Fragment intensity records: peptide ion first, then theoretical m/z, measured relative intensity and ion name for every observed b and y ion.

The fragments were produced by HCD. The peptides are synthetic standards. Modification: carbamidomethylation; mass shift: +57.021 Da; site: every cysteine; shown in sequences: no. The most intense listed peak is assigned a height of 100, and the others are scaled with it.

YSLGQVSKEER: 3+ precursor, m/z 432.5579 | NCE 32
175.119	26 <y1>
251.103	19 <b2>
281.153	3 <y4²⁺>
304.162	44 <y2>
374.203	15 <y6²⁺>
421.208	3 <b4>
433.204	26 <y3>
438.233	12 <y7²⁺>
466.743	100 <y8²⁺>
523.285	47 <y9²⁺>
561.299	21 <y4>
566.801	51 <y10²⁺>
648.335	99 <b6>
747.400	59 <y6>
875.458	8 <y7>
932.480	44 <y8>

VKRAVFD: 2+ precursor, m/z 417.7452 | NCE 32
134.045	33 <y1>
277.692	12 <b5²⁺>
281.113	58 <y2>
304.164	11 <y5²⁺>
351.227	21 <b6²⁺>
368.211	16 <y6²⁺>
384.272	16 <b3>
455.309	54 <b4>
554.377	100 <b5>
607.320	56 <y5>
701.446	22 <b6>
735.415	85 <y6>

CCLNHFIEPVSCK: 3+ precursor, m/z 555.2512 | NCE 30
147.113	33 <y1>
295.652	37 <y5²⁺>
307.143	15 <y2>
321.069	9 <b2>
343.131	36 <b5²⁺>
394.175	48 <y3>
416.665	39 <b6²⁺>
493.244	14 <y4>
537.728	6 <b8²⁺>
558.779	15 <y9²⁺>
590.297	100 <y5>
615.800	6 <y10²⁺>
672.342	18 <y11²⁺>
679.305	15 <b11²⁺>
685.254	36 <b5>
719.339	23 <y6>
752.358	8 <y12²⁺>
832.423	24 <y7>
979.492	19 <y8>
1074.450	9 <b8>

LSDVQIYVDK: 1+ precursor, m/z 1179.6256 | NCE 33
147.113	7 <y1>
262.140	27 <y2>
316.150	40 <b3>
361.208	11 <y3>
415.219	51 <b4>
524.271	86 <y4>
543.277	100 <b5>
637.356	39 <y5>
656.361	41 <b6>
765.414	13 <y6>
819.425	25 <b7>
864.483	15 <y7>
979.509	9 <y8>

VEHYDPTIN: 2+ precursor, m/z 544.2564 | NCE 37
133.061	100 <y1>
229.118	16 <b2>
246.145	13 <y2>
265.124	3 <b4²⁺>
322.637	5 <b5²⁺>
366.177	67 <b3>
371.164	2 <b6²⁺>
444.245	2 <y4>
529.241	27 <b4>
644.267	98 <b5>
741.320	7 <b6>
842.368	14 <b7>